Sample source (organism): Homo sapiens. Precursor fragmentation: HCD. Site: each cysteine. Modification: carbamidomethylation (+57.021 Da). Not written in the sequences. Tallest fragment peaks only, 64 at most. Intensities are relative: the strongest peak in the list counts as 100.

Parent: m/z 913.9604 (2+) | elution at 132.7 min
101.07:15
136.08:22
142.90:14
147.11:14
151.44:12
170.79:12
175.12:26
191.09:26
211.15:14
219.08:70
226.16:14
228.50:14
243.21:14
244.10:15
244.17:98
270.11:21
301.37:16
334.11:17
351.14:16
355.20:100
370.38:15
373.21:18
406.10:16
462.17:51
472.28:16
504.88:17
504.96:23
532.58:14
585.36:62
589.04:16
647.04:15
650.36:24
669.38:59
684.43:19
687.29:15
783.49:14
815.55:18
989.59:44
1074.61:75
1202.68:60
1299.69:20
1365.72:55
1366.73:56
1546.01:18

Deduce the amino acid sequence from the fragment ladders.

Neutral precursor mass: 1825.906 Da, from m/z 913.9604 at charge 2+.

y-ion series, C-terminus onward, starting at 19.018 (water plus a proton):
y1 147.11: +128.09 = K
y2 244.17: +97.06 = P
y3 373.21: +129.04 = E
y4 472.28: +99.07 = V
y5 585.36: +113.08 = L/I
y6 684.43: +99.07 = V
y7 783.49: +99.06 = V
y9 1074.61: +291.12 = a gap, perhaps Q + Y
y10 1202.68: +128.07 = Q
y11 1365.72: +163.04 = Y
From the final y ion to the full peptide (MH+): 461.19 = a gap, left open

Reading from the N-terminal end, the b series starts at a proton (1.007):
b2 219.08: +218.07 = a gap, perhaps A + M(+15.99), or M + S
b3 334.11: +115.03 = D
b4 462.17: +128.06 = Q

From these steps alone: {218.07}DQYQ{291.12}VVLVEPK. Mass does not tell L from I, so L stands for either.

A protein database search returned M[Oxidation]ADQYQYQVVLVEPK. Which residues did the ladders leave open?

M[Oxidation]A weighs 218.073, for the gap of 218.07.
YQ weighs 291.122, for the gap of 291.12.
Peptide mass: 1825.892 Da (calculated).

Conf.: confident
Identified fragments: 101.07 -> imm Q, 136.08 -> imm Y, 147.11 -> y1, 191.09 -> a2, 219.08 -> b2, 226.16 -> y2-H2O, 244.10 -> int DQ, 244.17 -> y2, 270.11 -> b3-CH4SO, 334.11 -> b3, 355.20 -> y3-H2O, 373.21 -> y3, 462.17 -> b4, 472.28 -> y4, 585.36 -> y5, 684.43 -> y6, 783.49 -> y7, 1074.61 -> y9, 1202.68 -> y10, 1365.72 -> y11, 1366.73 -> y11 M+1